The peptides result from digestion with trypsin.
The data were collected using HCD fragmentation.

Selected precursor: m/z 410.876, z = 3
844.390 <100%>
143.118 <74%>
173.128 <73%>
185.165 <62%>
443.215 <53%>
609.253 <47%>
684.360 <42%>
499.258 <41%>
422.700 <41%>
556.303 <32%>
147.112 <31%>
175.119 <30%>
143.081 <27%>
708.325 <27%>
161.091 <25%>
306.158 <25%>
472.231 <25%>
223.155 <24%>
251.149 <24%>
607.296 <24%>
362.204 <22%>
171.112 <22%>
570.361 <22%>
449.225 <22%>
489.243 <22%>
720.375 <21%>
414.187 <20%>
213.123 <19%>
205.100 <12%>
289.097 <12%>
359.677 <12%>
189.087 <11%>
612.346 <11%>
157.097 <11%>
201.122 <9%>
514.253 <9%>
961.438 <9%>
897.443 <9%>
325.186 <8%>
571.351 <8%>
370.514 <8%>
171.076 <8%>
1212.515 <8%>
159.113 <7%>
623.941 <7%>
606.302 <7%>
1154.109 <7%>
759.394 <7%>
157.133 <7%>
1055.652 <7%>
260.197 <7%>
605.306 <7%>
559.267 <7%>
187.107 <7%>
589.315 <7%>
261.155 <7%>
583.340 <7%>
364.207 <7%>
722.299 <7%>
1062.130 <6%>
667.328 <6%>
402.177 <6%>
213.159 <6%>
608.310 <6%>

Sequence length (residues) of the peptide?
Residue count: 12.

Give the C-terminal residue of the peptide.
Lysine, i.e. K.

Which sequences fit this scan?
GLVSDM[Oxidation]IHGGTK, probability 0.99

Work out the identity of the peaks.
{"143.118": "a2", "499.258": "y5", "147.112": "y1", "362.204": "y4", "171.112": "b2", "612.346": "y6", "961.438": "y9", "897.443": "y9-CH4SO", "759.394": "y7"}